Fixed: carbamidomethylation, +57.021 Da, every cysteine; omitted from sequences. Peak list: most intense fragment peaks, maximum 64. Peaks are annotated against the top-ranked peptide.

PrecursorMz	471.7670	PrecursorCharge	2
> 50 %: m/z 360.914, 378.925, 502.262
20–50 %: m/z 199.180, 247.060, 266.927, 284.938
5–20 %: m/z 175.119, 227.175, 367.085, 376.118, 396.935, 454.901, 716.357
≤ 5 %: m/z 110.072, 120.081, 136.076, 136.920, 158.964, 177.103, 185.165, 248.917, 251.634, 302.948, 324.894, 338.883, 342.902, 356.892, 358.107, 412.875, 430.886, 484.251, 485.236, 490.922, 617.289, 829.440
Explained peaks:
| m/z | ion |
|---|---|
| 175.119 | y1 +R |
| 502.262 | y4 +PTE |
| 251.634 | y4++ |
| 617.289 | y5 +D |
| 716.357 | y6 +V |
| 829.440 | y7 +L |
| 227.175 | b2 +IL |
| 484.251 | y4-H2O |
| 485.236 | y4-NH3 |
| 199.180 | a2 |
Best candidate: ILVDPTER
Confidence in the match: confident
Mass error: +1.3 ppm
Share of listed intensity explained: 28%
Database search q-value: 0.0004
Peptide ends: one end was not made by the enzyme
Order taken from the database: P5-E7

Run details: Taxon: Rattus norvegicus. The sample: method: nanoLC-MS/MS, data-dependent acquisition, label-free. Protein cleavage by trypsin.